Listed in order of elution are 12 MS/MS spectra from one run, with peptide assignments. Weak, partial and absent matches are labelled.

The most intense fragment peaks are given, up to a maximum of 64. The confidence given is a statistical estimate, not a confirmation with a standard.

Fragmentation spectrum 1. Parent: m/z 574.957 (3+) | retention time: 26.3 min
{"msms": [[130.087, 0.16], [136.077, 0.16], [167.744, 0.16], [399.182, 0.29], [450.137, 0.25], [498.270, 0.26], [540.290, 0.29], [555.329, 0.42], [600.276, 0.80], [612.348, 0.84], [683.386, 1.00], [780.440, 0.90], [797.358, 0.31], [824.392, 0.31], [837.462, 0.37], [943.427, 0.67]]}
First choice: RGSP(+15.99)GEAGSAGPAGPP(+15.99)GLR (35%)
Peak assignments:
b(9)-H2O++: 399.182
y(11)++: 498.270
y(5): 555.329
b(6): 600.276
y(6): 612.348
y(7): 683.386
y(8): 780.440
b(9)-H2O: 797.358
y(9): 837.462
b(11): 943.427

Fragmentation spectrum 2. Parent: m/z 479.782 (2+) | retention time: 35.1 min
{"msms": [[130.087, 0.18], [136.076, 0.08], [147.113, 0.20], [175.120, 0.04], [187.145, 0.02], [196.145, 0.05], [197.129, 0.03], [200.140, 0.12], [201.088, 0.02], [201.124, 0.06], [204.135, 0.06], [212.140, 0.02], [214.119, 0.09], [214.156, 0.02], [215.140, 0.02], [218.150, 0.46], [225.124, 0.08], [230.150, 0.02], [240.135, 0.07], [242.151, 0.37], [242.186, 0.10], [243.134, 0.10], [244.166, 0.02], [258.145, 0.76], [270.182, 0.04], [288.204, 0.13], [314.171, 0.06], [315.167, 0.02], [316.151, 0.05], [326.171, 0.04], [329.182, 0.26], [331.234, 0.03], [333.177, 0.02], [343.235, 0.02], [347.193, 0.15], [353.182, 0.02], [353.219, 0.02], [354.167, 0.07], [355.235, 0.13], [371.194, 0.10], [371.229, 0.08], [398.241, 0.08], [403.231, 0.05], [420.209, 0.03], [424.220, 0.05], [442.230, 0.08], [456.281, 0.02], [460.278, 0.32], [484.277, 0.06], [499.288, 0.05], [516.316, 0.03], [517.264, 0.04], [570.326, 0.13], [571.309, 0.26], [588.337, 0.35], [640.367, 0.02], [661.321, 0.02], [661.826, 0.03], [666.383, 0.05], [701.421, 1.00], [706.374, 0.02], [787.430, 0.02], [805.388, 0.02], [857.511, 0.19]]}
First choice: TK(+27.99)IQLEAK (90%)
Peak assignments:
y(1)-NH3: 130.087
y(1): 147.113
y(2)-H2O: 200.140
internal EA: 201.088
y(2)-NH3: 201.124
internal IQ-CO: 214.156
internal LE-CO: 215.140
y(2): 218.150
internal LE-H2O: 225.124
a(2): 230.150
b(2)-H2O: 240.135
internal IQ: 242.151
internal K(+27.99)I-CO: 242.186
internal LE: 243.134
b(2): 258.145
internal K(+27.99)I: 270.182
internal LEA: 314.171
y(3)-H2O: 329.182
a(3): 343.235
y(3): 347.193
internal QLE-H2O: 353.182
b(3)-H2O: 353.219
internal IQL: 355.235
internal QLE: 371.194
b(3): 371.229
internal K(+27.99)IQ: 398.241
internal QLEA: 442.230
y(4): 460.278
internal IQLE: 484.277
b(4): 499.288
y(5)-H2O: 570.326
y(5)-NH3: 571.309
y(5): 588.337
y(6): 701.421
y(7): 857.511

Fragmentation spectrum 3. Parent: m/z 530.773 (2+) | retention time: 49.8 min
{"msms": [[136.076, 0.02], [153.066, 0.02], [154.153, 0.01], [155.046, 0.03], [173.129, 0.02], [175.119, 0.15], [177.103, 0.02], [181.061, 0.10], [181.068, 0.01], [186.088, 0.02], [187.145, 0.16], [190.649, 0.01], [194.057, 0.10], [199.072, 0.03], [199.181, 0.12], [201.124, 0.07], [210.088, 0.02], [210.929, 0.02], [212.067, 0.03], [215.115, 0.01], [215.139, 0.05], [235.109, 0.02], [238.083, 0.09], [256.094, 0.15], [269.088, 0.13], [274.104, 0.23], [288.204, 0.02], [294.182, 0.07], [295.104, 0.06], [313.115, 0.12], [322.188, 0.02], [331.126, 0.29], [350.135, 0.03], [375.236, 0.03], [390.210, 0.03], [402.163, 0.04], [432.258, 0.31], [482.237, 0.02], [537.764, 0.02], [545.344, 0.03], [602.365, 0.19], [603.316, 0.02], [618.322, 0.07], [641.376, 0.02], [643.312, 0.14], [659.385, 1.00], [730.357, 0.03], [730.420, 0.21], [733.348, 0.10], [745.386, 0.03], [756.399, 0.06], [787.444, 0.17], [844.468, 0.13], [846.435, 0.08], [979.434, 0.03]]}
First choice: (+27.99)-TSGGAGGLGSLR (80%); alternatively TS(+27.99)GGAGGLGSLR (5%); alternatively T(+27.99)SGGAGGLGSLR (5%)
Peak assignments, assuming the first:
internal SL-CO: 173.129
y(1): 175.119
internal GGA: 186.088
b(2)-H2O: 199.072
internal SL: 201.124
b(3)-H2O: 256.094
b(3): 274.104
y(2): 288.204
b(4)-H2O: 313.115
b(4): 331.126
y(3): 375.236
b(5): 402.163
y(4): 432.258
y(5): 545.344
y(6): 602.365
y(7)-H2O: 641.376
y(7): 659.385
y(8): 730.420
y(9): 787.444
y(10): 844.468

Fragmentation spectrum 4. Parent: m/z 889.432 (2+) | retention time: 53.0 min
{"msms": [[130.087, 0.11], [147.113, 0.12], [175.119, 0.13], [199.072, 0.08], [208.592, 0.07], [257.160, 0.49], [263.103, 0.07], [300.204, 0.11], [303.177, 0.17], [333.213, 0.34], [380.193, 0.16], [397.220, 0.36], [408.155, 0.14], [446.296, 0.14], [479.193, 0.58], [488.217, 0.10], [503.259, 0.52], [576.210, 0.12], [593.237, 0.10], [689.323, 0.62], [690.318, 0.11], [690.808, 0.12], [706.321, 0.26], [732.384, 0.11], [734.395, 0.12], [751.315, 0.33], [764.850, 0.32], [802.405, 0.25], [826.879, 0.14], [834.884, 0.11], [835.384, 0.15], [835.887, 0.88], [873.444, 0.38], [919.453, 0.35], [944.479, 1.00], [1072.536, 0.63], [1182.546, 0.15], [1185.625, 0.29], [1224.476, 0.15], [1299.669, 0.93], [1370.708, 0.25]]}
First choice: KQC(+47.98)ANLQAAIADAEQR (80%)
Peak assignments:
y(1): 175.119
b(2): 257.160
y(2): 303.177
b(3): 408.155
b(4): 479.193
y(4): 503.259
b(5)-NH3: 576.210
b(5): 593.237
y(6): 689.323
b(6): 706.321
y(7): 802.405
y(8): 873.444
y(9): 944.479
y(10): 1072.536
y(11): 1185.625
y(12): 1299.669
y(13): 1370.708

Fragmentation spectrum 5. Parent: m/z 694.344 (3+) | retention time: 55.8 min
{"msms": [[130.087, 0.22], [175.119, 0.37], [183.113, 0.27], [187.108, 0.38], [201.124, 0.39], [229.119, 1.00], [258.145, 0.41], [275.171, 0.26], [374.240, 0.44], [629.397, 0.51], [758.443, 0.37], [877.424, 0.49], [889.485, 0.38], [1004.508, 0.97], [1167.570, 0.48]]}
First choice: IDVAEEEKYDMEVK(+27.99)VQK (90%)
Peak assignments:
y(1)-NH3: 130.087
a(2): 201.124
b(2): 229.119
y(2)-NH3: 258.145
y(2): 275.171
y(3): 374.240
y(5): 629.397
y(6): 758.443
y(14)++: 877.424
y(7): 889.485
y(8): 1004.508
y(9): 1167.570

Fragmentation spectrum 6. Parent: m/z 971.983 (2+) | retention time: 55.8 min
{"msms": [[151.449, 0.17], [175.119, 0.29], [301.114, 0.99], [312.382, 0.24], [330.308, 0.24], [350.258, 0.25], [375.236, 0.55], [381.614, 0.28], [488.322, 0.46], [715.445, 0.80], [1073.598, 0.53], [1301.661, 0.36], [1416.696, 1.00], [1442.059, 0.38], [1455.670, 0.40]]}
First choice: GQDLIDNN(+0.98)GHYQVIVTR (75%); alternatively GQDLIDN(+0.98)NGHYQVIVTR (10%)
Peak assignments, assuming the first:
y(1): 175.119
b(3): 301.114
y(3): 375.236
y(4): 488.322
y(6): 715.445
y(11): 1301.661
y(12): 1416.696
b(13): 1455.670

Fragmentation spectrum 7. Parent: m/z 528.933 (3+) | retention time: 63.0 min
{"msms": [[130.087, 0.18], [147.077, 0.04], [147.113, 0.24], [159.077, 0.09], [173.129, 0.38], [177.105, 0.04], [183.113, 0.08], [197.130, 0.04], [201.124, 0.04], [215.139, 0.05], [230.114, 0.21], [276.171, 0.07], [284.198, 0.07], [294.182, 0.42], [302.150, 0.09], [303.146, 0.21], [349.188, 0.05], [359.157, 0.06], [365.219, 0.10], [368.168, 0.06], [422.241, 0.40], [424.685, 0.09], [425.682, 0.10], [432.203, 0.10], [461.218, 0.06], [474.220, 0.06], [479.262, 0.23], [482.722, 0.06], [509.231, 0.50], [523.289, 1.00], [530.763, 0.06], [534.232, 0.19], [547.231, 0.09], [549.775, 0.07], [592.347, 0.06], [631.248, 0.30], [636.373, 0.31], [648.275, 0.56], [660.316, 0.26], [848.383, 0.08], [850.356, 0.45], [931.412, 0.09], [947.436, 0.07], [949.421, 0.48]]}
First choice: LKGADPEDVITGAFK plus an aluminium ion in place of three protons (+23.958 Da), site not determined (90%)
Peak assignments:
y(1)-NH3: 130.087
y(1): 147.113
internal TG: 159.077
y(3)++: 183.113
internal IT-H2O: 197.130
internal IT: 215.139
internal TGA: 230.114
y(2)-H2O: 276.171
y(2): 294.182
y(3): 365.219
b(7)++: 368.168
y(4): 422.241
b(8)++: 425.682
b(5): 509.231
y(5): 523.289
y(6): 636.373
b(8): 850.356
b(9)-H2O: 931.412
b(9): 949.421

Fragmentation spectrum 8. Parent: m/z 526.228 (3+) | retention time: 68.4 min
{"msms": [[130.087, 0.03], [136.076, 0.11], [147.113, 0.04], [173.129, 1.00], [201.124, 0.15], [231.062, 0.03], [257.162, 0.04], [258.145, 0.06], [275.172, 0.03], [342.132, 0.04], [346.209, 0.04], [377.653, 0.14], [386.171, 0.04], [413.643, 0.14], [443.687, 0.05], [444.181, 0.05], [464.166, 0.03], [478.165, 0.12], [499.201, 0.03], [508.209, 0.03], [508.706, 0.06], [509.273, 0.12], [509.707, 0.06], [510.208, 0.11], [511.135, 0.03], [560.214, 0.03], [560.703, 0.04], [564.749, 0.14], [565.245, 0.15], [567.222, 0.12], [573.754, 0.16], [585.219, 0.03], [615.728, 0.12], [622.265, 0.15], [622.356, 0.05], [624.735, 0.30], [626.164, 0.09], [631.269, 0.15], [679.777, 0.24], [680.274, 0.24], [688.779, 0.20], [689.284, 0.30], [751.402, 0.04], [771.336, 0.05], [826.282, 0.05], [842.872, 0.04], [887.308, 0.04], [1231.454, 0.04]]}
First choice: SIDDLEDELYAQK plus a calcium ion in place of two protons (+37.947 Da), site not determined (90%)
Peak assignments:
y(1)-NH3: 130.087
imm. Y: 136.076
y(1): 147.113
a(2): 173.129
b(2): 201.124
internal DD: 231.062
y(2)-H2O: 257.162
y(2)-NH3: 258.145
y(2): 275.172
y(3): 346.209
y(8)-H2O++: 508.209
y(4): 509.273
internal DDLE(+37.95): 511.135
y(9)-H2O++: 564.749
y(9)-NH3++: 565.245
y(9)++: 573.754
y(10)-H2O++: 622.265
y(5): 622.356
y(10)++: 631.269
y(11)-H2O++: 679.777
y(11)-NH3++: 680.274
y(11)++: 688.779
y(11)++ 13C: 689.284
y(6): 751.402
b(7): 826.282

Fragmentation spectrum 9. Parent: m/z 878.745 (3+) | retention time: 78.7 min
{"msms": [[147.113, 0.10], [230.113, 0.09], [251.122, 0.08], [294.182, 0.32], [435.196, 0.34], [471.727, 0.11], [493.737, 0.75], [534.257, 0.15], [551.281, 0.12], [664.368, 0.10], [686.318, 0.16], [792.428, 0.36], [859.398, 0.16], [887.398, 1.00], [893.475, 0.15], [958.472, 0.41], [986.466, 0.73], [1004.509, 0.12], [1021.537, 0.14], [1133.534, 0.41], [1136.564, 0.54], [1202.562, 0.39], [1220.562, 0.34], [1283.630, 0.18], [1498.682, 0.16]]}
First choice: (+57.02)-RAGAEGSSNVFSMFDQTQIQEFK (45%); alternatively RAGAE(+57.02)GSSNVFSMFDQTQIQEFK (10%)
Peak assignments, assuming the first:
y(1): 147.113
internal QT: 230.113
y(2): 294.182
b(9)-H2O++: 435.196
b(10)++: 493.737
y(4)-NH3: 534.257
y(4): 551.281
y(5): 664.368
b(7): 686.318
y(6): 792.428
a(9): 859.398
b(9): 887.398
y(7): 893.475
a(10): 958.472
b(10): 986.466
y(8)-NH3: 1004.509
y(8): 1021.537
b(11): 1133.534
y(9): 1136.564
b(12)-H2O: 1202.562
b(12): 1220.562
y(10): 1283.630
b(14): 1498.682

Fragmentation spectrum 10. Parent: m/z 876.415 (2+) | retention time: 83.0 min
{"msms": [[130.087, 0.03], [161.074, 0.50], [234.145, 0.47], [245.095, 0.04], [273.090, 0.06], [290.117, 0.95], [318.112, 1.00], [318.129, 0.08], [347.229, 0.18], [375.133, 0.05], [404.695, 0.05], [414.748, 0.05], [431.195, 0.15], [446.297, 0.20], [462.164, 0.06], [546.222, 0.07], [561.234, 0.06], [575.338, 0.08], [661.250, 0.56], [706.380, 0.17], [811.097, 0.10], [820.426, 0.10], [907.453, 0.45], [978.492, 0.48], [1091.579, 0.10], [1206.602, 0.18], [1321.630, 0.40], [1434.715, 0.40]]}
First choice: (+57.02)-MEIDDLASNMEVISK (65%); alternatively M(+57.02)EIDDLASNMEVISK (5%); alternatively ME(+57.02)IDDLASNMEVISK (5%)
Peak assignments, assuming the first:
y(1)-NH3: 130.087
a(1): 161.074
y(2): 234.145
a(2): 290.117
b(2): 318.112
y(3): 347.229
internal NME: 375.133
b(3): 431.195
y(4): 446.297
internal SNME: 462.164
b(4): 546.222
y(5): 575.338
b(5): 661.250
y(6): 706.380
y(7): 820.426
y(8): 907.453
y(9): 978.492
y(10): 1091.579
y(11): 1206.602
y(12): 1321.630
y(13): 1434.715

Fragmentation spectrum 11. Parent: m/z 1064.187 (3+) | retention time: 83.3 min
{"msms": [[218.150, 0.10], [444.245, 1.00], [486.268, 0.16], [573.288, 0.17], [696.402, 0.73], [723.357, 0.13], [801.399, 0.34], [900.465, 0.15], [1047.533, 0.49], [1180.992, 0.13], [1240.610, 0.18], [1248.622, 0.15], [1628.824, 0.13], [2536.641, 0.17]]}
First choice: RSLEPLPSSGTDFGALGEEAEFVEVEPEAK (90%)
Peak assignments:
y(2): 218.150
y(4): 444.245
b(4): 486.268
y(5): 573.288
b(6): 696.402
y(7): 801.399
y(8): 900.465
y(9): 1047.533
b(12): 1240.610
b(16): 1628.824

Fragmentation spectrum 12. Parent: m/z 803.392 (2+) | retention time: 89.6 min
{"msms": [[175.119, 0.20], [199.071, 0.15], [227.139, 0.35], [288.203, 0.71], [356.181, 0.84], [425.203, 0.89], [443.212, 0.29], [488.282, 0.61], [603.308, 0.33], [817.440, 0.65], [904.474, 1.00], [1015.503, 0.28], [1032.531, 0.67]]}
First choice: (+27.99)-VVESMQSTLDAEIR (90%)
Peak assignments:
y(1): 175.119
b(2): 227.139
y(2): 288.203
b(3): 356.181
b(4)-H2O: 425.203
b(4): 443.212
y(4): 488.282
y(5): 603.308
y(7): 817.440
y(8): 904.474
y(9)-NH3: 1015.503
y(9): 1032.531

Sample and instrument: Source organism: Mus musculus. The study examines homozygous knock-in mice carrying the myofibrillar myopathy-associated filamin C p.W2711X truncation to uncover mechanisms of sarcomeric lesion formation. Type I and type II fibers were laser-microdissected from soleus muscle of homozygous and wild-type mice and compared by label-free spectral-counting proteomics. Laser microdissection of type I and II soleus fiber sarcoplasm; formic acid lysis, reduction/alkylation, tryptic digestion; ~200 ng peptides on UltiMate 3000 nano LC coupled to Q Exactive, label-free DDA; Mascot search, spectral counting. Recorded for this sample: material: soleus muscle fiber sarcoplasm, laser-microdissected; extract: tryptic digest. The protein sample was treated with trypsin for digestion. The peptides were measured on Q Exactive.